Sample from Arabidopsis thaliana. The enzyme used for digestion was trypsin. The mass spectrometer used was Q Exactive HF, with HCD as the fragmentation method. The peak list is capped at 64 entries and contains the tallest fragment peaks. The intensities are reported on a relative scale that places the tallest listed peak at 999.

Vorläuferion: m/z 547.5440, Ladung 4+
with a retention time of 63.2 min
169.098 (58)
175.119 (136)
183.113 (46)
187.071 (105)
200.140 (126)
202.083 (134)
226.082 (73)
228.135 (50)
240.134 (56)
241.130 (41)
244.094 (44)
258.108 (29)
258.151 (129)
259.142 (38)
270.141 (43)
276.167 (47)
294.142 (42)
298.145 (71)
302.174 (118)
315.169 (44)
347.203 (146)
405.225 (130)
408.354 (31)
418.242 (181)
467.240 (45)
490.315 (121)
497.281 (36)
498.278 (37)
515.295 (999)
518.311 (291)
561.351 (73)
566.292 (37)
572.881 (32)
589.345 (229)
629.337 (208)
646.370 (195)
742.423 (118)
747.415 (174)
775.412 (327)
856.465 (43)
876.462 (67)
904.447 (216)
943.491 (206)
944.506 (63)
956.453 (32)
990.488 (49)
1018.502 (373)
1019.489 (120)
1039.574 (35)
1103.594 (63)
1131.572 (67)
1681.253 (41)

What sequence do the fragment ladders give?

Precursor neutral mass is 2186.147 Da (m/z 547.5440, charge state 4+).

y series, read from the C-terminus, beginning at water plus a proton (19.018):
y1 175.119: +156.101 = R
y2 276.167: +101.048 = T
y3 347.203: +71.036 = A
y4 418.242: +71.039 = A
y5 515.295: +97.053 = P
y6 629.337: +114.042 = N
y7 742.423: +113.086 = L/I
y8 856.465: +114.042 = N
y9 943.491: +87.026 = S
Between the last y ion and the whole peptide (MH+): 1243.66 = an unresolved gap

b ladder, read from the N-terminal end, beginning with a proton (1.007):
b(n) 405.225: +404.218 = an unresolved gap
b(n) 518.311: +113.086 = L/I
b(n) 589.345: +71.034 = A
b(n) 646.370: +57.025 = G
b(n) 775.412: +129.042 = E
b(n) 904.447: +129.035 = E
b(n) 1018.502: +114.055 = N
b(n) 1131.572: +113.070 = L/I

Joining the ladders at b 1131.572 and y 943.491: 113.10 = L/I

So far the sequence reads <404.218>LAGEENLLSNLNPAATR, with masses in place of the unread parts. L stands for leucine or isoleucine, which have the same mass.

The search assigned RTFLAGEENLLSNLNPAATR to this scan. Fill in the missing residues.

Gap 404.218 -> RTF (404.217)
The peptide's calculated mass is 2186.144 Da.

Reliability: 0.99
Peak annotations:
mz,ion
175.119,y1
276.167,y2
347.203,y3
418.242,y4
515.295,y5
258.151,y5^2+
629.337,y6
315.169,y6^2+
742.423,y7
856.465,y8
943.491,y9
405.225,b3
518.311,b4
589.345,b5
646.370,b6
775.412,b7
904.447,b8
1018.502,b9
1131.572,b10
566.292,b10^2+
259.142,y2-17
497.281,y5-18
241.130,b2-17
876.462,b16-18^2+
490.315,a4
561.351,a5
747.415,a7
169.098,internal PA
187.071,internal GE
200.140,internal NL-28
202.083,internal SN
226.082,internal EN-18
228.135,internal NL
240.134,internal PAA
244.094,internal EN
258.108,internal AGE